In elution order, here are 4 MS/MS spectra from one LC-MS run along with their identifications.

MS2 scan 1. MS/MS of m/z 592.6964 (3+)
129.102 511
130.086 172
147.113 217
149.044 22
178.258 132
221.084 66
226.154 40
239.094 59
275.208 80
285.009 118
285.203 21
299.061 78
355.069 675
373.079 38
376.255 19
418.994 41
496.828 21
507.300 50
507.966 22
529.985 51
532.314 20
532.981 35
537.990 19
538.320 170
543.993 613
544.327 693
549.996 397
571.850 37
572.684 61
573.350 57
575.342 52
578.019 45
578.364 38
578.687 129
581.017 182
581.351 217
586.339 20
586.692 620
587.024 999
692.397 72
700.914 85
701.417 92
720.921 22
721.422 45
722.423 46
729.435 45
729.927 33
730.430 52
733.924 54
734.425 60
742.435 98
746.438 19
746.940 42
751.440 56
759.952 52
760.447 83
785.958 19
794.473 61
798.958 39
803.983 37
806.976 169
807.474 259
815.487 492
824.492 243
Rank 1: KRRWMVRKMKTKK (prob. 99%)
Mods: none
Peaks accounted for:
129.102 511 = y1-H2O
130.086 172 = y1-NH3
147.113 217 = y1
149.044 22 = n/a
178.258 132 = n/a
221.084 66 = n/a
226.154 40 = n/a
239.094 59 = n/a
275.208 80 = y2
285.009 118 = n/a
285.203 21 = b2
299.061 78 = n/a
355.069 675 = n/a
373.079 38 = n/a
376.255 19 = y3
418.994 41 = n/a
496.828 21 = n/a
507.300 50 = b7++
507.966 22 = n/a
529.985 51 = n/a
532.314 20 = n/a
532.981 35 = n/a
537.990 19 = n/a
538.320 170 = n/a
543.993 613 = n/a
544.327 693 = n/a
549.996 397 = y12+++
571.850 37 = n/a
572.684 61 = n/a
573.350 57 = n/a
575.342 52 = n/a
578.019 45 = n/a
578.364 38 = n/a
578.687 129 = n/a
581.017 182 = n/a
581.351 217 = n/a
586.339 20 = n/a
586.692 620 = p-H2O+++
587.024 999 = p-NH3+++
692.397 72 = b10-NH3++
700.914 85 = b10++
701.417 92 = b10++ isotope
720.921 22 = n/a
721.422 45 = n/a
722.423 46 = n/a
729.435 45 = n/a
729.927 33 = n/a
730.430 52 = n/a
733.924 54 = n/a
734.425 60 = n/a
742.435 98 = b11-H2O++
746.438 19 = y11++
746.940 42 = n/a
751.440 56 = b11++
759.952 52 = n/a
760.447 83 = n/a
785.958 19 = n/a
794.473 61 = n/a
798.958 39 = n/a
803.983 37 = n/a
806.976 169 = b12-NH3++
807.474 259 = b12-NH3++ isotope
815.487 492 = b12++
824.492 243 = y12++

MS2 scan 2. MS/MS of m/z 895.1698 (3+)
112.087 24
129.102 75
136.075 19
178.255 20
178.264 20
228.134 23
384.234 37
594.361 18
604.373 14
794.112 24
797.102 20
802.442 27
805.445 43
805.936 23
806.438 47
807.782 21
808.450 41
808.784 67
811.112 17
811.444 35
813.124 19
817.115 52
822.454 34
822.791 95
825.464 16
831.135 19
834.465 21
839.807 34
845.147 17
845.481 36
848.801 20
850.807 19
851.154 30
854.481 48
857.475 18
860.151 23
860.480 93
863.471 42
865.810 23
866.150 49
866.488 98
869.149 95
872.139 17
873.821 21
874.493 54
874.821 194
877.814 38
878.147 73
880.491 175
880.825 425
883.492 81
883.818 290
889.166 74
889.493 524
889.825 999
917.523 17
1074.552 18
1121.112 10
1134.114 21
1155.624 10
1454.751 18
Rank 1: VQRLTYRRRLSYNTASNKTRLS (prob. 90%)
Mods: none
Peaks accounted for:
112.087 24 = immonium R-NH3
129.102 75 = n/a
136.075 19 = immonium Y
178.255 20 = n/a
178.264 20 = n/a
228.134 23 = b2
384.234 37 = b3
594.361 18 = n/a
604.373 14 = y5
794.112 24 = n/a
797.102 20 = n/a
802.442 27 = n/a
805.445 43 = y7
805.936 23 = y14++
806.438 47 = n/a
807.782 21 = n/a
808.450 41 = n/a
808.784 67 = n/a
811.112 17 = n/a
811.444 35 = n/a
813.124 19 = n/a
817.115 52 = n/a
822.454 34 = n/a
822.791 95 = n/a
825.464 16 = n/a
831.135 19 = n/a
834.465 21 = n/a
839.807 34 = n/a
845.147 17 = n/a
845.481 36 = n/a
848.801 20 = n/a
850.807 19 = n/a
851.154 30 = n/a
854.481 48 = n/a
857.475 18 = n/a
860.151 23 = n/a
860.480 93 = n/a
863.471 42 = n/a
865.810 23 = n/a
866.150 49 = n/a
866.488 98 = n/a
869.149 95 = n/a
872.139 17 = n/a
873.821 21 = n/a
874.493 54 = n/a
874.821 194 = n/a
877.814 38 = n/a
878.147 73 = n/a
880.491 175 = n/a
880.825 425 = n/a
883.492 81 = n/a
883.818 290 = n/a
889.166 74 = p-H2O+++
889.493 524 = p-NH3+++
889.825 999 = p-NH3+++ isotope
917.523 17 = b7
1074.552 18 = y10-NH3
1121.112 10 = n/a
1134.114 21 = n/a
1155.624 10 = n/a
1454.751 18 = y13

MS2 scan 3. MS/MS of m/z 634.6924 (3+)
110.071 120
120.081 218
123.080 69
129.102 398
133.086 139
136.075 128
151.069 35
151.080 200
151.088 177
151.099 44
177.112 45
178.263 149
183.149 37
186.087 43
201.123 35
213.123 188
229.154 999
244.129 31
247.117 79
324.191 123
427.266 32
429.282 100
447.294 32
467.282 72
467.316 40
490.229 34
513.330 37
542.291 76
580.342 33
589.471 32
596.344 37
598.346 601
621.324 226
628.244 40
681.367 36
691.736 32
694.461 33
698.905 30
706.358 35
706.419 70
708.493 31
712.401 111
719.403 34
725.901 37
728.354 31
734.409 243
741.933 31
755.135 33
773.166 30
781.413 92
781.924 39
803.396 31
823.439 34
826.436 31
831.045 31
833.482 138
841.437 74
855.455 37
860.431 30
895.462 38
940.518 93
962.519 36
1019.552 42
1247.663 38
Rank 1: KSYEIIVEGIDKGQLPL (prob. 90%)
Mods: none
Peaks accounted for:
110.071 120 = n/a
120.081 218 = n/a
123.080 69 = n/a
129.102 398 = n/a
133.086 139 = n/a
136.075 128 = immonium Y
151.069 35 = n/a
151.080 200 = n/a
151.088 177 = n/a
151.099 44 = n/a
177.112 45 = n/a
178.263 149 = n/a
183.149 37 = n/a
186.087 43 = n/a
201.123 35 = n/a
213.123 188 = n/a
229.154 999 = y2
244.129 31 = n/a
247.117 79 = n/a
324.191 123 = n/a
427.266 32 = KGQL internal
429.282 100 = n/a
447.294 32 = n/a
467.282 72 = n/a
467.316 40 = n/a
490.229 34 = b4-H2O
513.330 37 = n/a
542.291 76 = n/a
580.342 33 = n/a
589.471 32 = n/a
596.344 37 = n/a
598.346 601 = n/a
621.324 226 = b5
628.244 40 = n/a
681.367 36 = n/a
691.736 32 = n/a
694.461 33 = n/a
698.905 30 = n/a
706.358 35 = n/a
706.419 70 = n/a
708.493 31 = n/a
712.401 111 = n/a
719.403 34 = n/a
725.901 37 = n/a
728.354 31 = n/a
734.409 243 = b6
741.933 31 = n/a
755.135 33 = n/a
773.166 30 = n/a
781.413 92 = n/a
781.924 39 = n/a
803.396 31 = n/a
823.439 34 = n/a
826.436 31 = n/a
831.045 31 = n/a
833.482 138 = b7
841.437 74 = n/a
855.455 37 = n/a
860.431 30 = n/a
895.462 38 = n/a
940.518 93 = n/a
962.519 36 = b8
1019.552 42 = b9
1247.663 38 = b11

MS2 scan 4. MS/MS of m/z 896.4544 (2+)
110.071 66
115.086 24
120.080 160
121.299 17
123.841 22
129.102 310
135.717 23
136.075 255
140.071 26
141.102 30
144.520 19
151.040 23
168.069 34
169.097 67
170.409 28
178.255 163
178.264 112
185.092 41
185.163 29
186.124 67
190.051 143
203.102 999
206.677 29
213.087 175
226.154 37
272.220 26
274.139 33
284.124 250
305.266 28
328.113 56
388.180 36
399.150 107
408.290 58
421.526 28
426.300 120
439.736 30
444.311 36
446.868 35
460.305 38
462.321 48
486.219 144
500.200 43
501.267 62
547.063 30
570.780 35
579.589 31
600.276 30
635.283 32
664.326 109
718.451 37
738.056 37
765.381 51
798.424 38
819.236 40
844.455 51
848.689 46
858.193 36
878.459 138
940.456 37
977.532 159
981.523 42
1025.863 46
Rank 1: DSGKLYTLVLTDPDAPS (prob. 99%)
Mods: none
Peaks accounted for:
110.071 66 = n/a
115.086 24 = n/a
120.080 160 = n/a
121.299 17 = n/a
123.841 22 = n/a
129.102 310 = n/a
135.717 23 = n/a
136.075 255 = immonium Y
140.071 26 = n/a
141.102 30 = AP-CO internal
144.520 19 = n/a
151.040 23 = n/a
168.069 34 = n/a
169.097 67 = AP internal
170.409 28 = n/a
178.255 163 = n/a
178.264 112 = n/a
185.092 41 = y2-H2O
185.163 29 = n/a
186.124 67 = GK internal
190.051 143 = n/a
203.102 999 = y2
206.677 29 = n/a
213.087 175 = DP internal
226.154 37 = n/a
272.220 26 = n/a
274.139 33 = y3
284.124 250 = PDA internal
305.266 28 = n/a
328.113 56 = DPD internal
388.180 36 = b4
399.150 107 = DPDA internal
408.290 58 = n/a
421.526 28 = n/a
426.300 120 = n/a
439.736 30 = b8++
444.311 36 = n/a
446.868 35 = n/a
460.305 38 = n/a
462.321 48 = n/a
486.219 144 = y5
500.200 43 = n/a
501.267 62 = b5
547.063 30 = n/a
570.780 35 = n/a
579.589 31 = n/a
600.276 30 = n/a
635.283 32 = n/a
664.326 109 = b6
718.451 37 = n/a
738.056 37 = n/a
765.381 51 = b7
798.424 38 = n/a
819.236 40 = n/a
844.455 51 = n/a
848.689 46 = n/a
858.193 36 = n/a
878.459 138 = b8
940.456 37 = n/a
977.532 159 = b9
981.523 42 = n/a
1025.863 46 = n/a

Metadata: The sample is from Homo sapiens. Sample details: material: brain tumor tissue; clinical group: medulloblastoma; extract: HLA class II immunoprecipitation (Tü39 and L243). No protease was added before measurement. Data were collected with HCD fragmentation on Orbitrap Fusion Lumos.